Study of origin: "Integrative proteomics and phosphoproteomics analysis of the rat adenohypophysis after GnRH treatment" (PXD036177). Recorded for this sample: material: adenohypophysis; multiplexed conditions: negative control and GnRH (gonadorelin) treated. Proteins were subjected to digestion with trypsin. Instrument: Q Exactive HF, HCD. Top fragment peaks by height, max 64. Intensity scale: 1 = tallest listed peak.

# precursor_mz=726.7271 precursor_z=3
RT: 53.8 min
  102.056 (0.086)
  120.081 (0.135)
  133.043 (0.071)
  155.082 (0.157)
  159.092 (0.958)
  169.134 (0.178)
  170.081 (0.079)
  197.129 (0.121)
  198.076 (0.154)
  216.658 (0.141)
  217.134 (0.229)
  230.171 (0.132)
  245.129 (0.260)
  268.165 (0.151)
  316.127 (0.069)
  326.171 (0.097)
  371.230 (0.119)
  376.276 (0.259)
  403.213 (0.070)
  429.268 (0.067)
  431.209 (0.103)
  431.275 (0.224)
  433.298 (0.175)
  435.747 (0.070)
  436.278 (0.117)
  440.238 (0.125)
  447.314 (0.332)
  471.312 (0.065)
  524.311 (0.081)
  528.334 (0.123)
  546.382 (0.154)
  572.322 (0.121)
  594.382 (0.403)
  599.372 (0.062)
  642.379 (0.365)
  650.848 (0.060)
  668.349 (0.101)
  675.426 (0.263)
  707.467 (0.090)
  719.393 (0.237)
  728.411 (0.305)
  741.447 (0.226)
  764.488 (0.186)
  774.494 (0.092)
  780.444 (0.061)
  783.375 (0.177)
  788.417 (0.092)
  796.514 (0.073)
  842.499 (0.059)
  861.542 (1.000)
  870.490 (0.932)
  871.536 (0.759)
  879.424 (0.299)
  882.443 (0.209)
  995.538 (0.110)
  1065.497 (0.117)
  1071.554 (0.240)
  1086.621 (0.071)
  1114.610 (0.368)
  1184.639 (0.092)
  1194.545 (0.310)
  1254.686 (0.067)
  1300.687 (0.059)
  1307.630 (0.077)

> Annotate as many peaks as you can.
433.298 is y2; 546.382 is y3; 675.426 is y4; 774.494 is y5; 436.278 is y6++; 572.322 is b3; 719.393 is b4; 879.424 is b5; 1065.497 is b6; 1194.545 is b7; 1307.630 is b8; 326.171 is internal-PVE; 796.514 is internal-PVEIK(+229.16); 102.056 is imm(E); 120.081 is imm(F); 133.043 is imm(C(cam)); 159.092 is imm(W); 230.171 is intact tag

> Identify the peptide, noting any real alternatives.
(+229.16)-DNLFC(+57.02)WEIPVEIK(+229.16)G
ID confidence: 99%